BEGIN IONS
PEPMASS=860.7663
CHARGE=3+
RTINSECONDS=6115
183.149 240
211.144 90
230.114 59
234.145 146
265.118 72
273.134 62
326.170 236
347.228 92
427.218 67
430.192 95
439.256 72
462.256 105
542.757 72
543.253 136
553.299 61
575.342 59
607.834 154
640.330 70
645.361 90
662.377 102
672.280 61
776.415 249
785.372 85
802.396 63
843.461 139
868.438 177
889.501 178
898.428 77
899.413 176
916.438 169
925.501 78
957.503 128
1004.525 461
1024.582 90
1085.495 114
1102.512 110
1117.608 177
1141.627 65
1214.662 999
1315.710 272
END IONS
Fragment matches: none made
First choice: no confident match

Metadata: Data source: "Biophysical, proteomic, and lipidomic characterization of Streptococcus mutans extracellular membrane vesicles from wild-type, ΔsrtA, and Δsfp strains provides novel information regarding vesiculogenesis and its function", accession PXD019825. organism=Streptococcus mutans serotype C. The sample: material: cytoplasmic membrane; medium: Terleckyj defined medium; genotype: srtA deletion. Digest: trypsin. Which instrument? Q Exactive HF.